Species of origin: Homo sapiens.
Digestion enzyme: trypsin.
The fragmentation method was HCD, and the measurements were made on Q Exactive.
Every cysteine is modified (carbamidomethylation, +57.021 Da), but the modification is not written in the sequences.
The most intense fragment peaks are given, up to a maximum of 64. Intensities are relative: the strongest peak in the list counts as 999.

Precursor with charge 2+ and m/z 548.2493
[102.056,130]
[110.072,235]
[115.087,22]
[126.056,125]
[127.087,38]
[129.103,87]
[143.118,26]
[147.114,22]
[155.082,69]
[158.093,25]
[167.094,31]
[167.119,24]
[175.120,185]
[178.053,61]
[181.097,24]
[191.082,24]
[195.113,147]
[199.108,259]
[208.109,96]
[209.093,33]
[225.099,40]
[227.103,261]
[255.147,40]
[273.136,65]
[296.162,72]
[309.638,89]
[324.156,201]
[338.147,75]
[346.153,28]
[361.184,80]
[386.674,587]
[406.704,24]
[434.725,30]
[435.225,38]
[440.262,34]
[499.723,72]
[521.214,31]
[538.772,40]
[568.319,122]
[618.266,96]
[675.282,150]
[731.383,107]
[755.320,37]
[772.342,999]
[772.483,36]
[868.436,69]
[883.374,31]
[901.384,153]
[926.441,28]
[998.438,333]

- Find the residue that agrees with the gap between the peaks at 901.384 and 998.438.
  Spacing 97.054 -> proline (P), residue mass 97.053.

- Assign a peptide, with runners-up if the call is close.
  PPEPGPCGER
Confidence in the match: near certain

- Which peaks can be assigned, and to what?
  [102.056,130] [imm(E)]
[110.072,235] [none]
[115.087,22] [none]
[126.056,125] [none]
[127.087,38] [int. PG-CO]
[129.103,87] [none]
[143.118,26] [none]
[147.114,22] [none]
[155.082,69] [int. PG]
[158.093,25] [y1-NH3]
[167.094,31] [none]
[167.119,24] [a2]
[175.120,185] [y1]
[178.053,61] [none]
[181.097,24] [none]
[191.082,24] [none]
[195.113,147] [b2]
[199.108,259] [int. PE-CO]
[208.109,96] [none]
[209.093,33] [int. PE-H2O]
[225.099,40] [none]
[227.103,261] [int. PE]
[255.147,40] [none]
[273.136,65] [none]
[296.162,72] [a3]
[309.638,89] [y5++]
[324.156,201] [b3]
[338.147,75] [y6++]
[346.153,28] [none]
[361.184,80] [y3]
[386.674,587] [y7++]
[406.704,24] [none]
[434.725,30] [none]
[435.225,38] [none]
[440.262,34] [none]
[499.723,72] [y9++]
[521.214,31] [y4]
[538.772,40] [none]
[568.319,122] [none]
[618.266,96] [y5]
[675.282,150] [y6]
[731.383,107] [none]
[755.320,37] [y7-NH3]
[772.342,999] [y7]
[772.483,36] [none]
[868.436,69] [none]
[883.374,31] [y8-H2O]
[901.384,153] [y8]
[926.441,28] [none]
[998.438,333] [y9]

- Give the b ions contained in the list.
  b2 and b3.

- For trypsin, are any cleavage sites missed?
  None were missed.

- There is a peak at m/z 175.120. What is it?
  m/z 175.120: y1, the last residue (R), charge 1+.

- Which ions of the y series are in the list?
  y1, y3, y4, y5, y6, y7, y8 and y9.